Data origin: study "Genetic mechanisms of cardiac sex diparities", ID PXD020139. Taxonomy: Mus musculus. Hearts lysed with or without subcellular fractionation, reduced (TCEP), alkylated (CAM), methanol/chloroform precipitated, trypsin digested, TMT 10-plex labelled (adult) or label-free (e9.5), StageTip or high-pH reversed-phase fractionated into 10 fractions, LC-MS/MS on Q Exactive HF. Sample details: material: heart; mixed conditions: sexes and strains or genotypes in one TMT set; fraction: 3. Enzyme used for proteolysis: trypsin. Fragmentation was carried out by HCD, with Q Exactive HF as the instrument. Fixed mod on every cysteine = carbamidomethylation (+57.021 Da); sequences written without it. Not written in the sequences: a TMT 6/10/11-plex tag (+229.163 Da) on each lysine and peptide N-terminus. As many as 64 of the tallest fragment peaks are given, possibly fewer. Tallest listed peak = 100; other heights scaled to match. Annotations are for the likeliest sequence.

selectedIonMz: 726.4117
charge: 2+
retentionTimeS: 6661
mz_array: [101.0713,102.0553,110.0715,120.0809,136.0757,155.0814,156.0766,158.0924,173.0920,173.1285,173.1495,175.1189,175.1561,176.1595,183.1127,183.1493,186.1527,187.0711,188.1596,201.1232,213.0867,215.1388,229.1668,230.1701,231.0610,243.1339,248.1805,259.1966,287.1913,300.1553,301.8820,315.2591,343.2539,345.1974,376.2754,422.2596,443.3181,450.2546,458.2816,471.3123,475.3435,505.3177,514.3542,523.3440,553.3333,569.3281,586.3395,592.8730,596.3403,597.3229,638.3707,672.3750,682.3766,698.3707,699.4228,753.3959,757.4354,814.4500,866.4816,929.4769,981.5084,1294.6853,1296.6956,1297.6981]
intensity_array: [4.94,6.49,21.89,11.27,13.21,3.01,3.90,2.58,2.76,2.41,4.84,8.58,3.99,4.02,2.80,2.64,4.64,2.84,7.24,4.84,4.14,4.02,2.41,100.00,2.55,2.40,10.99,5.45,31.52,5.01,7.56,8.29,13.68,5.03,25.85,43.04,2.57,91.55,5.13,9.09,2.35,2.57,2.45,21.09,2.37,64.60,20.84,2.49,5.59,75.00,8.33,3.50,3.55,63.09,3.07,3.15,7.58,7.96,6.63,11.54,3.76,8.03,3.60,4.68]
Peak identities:
y1 +K: 376.28
y2 +F: 523.34
y3 +D: 638.37
y4 +D: 753.40
y5 +L: 866.48
y6 +D: 981.51
b1 +L: 343.25
b2 +Q: 471.31
b3 +D: 586.34
b4 +L: 699.42
b5 +D: 814.45
b6 +D: 929.48
a1: 315.26
a2: 443.32
immonium Q: 101.07
immonium F: 120.08
intact tag: 230.17
Putative peptide: LQDLDDFK
Reliability: 99%
Other candidates: none in contention
Bond coverage: 7 of 7
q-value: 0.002
Protein match: Spectrin beta chain, erythrocytic (Sptb, P15508)
Protein positions: 1059-1066
Taxon: Mus musculus
Observed mass: 1450.809 Da
Termini: one end was not made by the enzyme
Order not shown by the fragments: none